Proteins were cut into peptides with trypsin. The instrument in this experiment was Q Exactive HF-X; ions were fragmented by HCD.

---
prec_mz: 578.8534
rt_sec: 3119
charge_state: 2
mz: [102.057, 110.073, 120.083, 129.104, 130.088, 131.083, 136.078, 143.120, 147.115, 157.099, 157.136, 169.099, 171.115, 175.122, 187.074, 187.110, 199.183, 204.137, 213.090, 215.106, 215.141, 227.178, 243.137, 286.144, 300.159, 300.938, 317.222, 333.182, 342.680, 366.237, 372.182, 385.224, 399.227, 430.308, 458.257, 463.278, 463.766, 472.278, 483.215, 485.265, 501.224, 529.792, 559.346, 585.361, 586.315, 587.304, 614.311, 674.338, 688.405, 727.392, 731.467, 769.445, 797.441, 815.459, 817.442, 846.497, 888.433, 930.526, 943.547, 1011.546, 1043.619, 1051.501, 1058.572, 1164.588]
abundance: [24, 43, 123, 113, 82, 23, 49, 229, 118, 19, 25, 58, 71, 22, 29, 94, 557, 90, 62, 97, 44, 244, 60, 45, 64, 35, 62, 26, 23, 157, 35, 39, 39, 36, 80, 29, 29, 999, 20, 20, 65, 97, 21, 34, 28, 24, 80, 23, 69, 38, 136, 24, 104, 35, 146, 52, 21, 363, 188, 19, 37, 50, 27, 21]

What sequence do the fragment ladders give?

The neutral mass is 1155.692 Da for the 2+ precursor at m/z 578.8534.

The y series is read from the C-terminus and starts from water plus a proton (19.018):
y1 147.115: +128.097 = K
y2 204.137: +57.022 = G
y3 317.222: +113.085 = L/I
y4 430.308: +113.086 = L/I
y 817.442: +387.134 = a gap that this step does not resolve
y 930.526: +113.084 = L/I
y 1043.619: +113.093 = L/I
From the last y ion to the intact peptide (MH+): 113.08 = L/I

b ladder from the N-terminus, baseline proton = 1.007:
b2 227.178: +226.171 = perhaps L/I + L/I
b 727.392: +500.214 = a gap that this step does not resolve

The steps fix LLL{387.134}LLGK, where a mass stands for residues that they leave open. Leu and Ile weigh the same, so both are written L.

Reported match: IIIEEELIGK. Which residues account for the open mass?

Gap 387.134 -> EEE (387.128)
Calculated mass 1155.675 Da; observed 1155.692 Da.

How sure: confident, 99%
Ions assigned:
immonium E 102.06
y(1)-H2O 129.10
y(1)-NH3 130.09
y(1) 147.12
y(2)-NH3 187.11
a(2) 199.18
y(2) 204.14
b(2) 227.18
y(3) 317.22
internal IEE 372.18
y(4) 430.31
internal IIEE 485.27
internal IEEE 501.22
b(6) 727.39
y(7) 817.44
y(8) 930.53
y(9) 1043.62